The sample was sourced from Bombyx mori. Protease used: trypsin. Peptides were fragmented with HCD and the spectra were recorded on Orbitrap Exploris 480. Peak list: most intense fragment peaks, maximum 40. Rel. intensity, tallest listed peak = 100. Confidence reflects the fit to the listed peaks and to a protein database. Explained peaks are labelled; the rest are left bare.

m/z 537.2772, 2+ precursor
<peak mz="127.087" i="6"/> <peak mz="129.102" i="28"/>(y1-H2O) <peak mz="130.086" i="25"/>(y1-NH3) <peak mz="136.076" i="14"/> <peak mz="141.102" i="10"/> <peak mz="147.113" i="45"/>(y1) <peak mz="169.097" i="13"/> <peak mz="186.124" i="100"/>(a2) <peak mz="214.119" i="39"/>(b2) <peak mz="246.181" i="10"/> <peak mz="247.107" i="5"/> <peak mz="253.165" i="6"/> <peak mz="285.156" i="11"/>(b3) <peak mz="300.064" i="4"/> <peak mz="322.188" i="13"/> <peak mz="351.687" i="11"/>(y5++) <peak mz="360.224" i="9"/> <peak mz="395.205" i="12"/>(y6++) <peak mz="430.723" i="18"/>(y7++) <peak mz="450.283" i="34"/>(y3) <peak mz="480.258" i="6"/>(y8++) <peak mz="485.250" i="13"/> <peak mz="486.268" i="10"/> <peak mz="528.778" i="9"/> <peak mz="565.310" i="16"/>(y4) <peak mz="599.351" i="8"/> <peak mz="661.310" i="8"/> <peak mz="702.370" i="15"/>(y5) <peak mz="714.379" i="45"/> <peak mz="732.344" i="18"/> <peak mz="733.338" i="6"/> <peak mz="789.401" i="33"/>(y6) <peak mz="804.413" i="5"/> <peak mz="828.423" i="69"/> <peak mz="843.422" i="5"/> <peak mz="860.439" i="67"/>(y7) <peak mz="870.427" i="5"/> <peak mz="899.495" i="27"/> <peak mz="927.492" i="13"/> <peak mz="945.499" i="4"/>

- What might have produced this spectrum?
  NVASHDFRK (confidence 0.99)

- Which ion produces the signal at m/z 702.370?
  That's y5 at m/z 702.370, in other words the last 5 residues (HDFRK), charge 1+.

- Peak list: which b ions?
  b2 and b3.

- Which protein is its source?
  Egg-specific protein (693022, Q17219), residues 457 to 465.

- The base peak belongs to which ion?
  m/z 186.124: a2, the first 2 residues (NV), charge 1+, minus CO.